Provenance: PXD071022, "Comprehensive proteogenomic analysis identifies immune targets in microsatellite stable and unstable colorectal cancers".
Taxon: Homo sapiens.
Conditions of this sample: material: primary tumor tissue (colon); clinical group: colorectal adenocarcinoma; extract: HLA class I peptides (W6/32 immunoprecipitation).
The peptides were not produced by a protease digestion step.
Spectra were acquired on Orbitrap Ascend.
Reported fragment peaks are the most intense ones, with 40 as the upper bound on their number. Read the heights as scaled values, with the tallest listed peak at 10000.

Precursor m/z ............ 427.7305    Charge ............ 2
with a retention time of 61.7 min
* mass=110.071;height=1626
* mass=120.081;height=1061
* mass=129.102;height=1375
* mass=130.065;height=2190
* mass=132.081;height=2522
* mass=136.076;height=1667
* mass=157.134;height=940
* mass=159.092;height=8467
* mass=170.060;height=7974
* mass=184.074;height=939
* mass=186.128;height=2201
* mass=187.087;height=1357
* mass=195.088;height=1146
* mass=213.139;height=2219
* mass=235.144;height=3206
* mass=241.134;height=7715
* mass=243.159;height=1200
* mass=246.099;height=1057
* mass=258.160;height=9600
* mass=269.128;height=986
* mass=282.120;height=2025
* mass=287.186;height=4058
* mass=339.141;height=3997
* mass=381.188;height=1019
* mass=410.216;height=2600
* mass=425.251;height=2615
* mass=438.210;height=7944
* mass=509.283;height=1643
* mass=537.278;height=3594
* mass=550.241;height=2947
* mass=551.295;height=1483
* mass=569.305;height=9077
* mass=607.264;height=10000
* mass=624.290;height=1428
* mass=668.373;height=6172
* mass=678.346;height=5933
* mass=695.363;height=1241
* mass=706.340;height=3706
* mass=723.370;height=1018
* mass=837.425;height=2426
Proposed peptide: WVGSHGVL, very high, 99%
Formula: C40H59N11O10
Monoisotopic mass: 853.4446 Da
Precursor mass error: +2.1 ppm
Share of listed intensity explained: 35%
Stretches of unproven order: G3-S4, H5-G6, V7-L8
Peaks accounted for: [(110.071, "imm(H)"), (159.092, "imm(W)"), (258.160, "a2"), (282.120, "GSH internal"), (339.141, "GSHG internal"), (381.188, "VGSH internal"), (425.251, "y4"), (551.295, "y6-H2O"), (569.305, "y6"), (624.290, "b6"), (668.373, "y7")]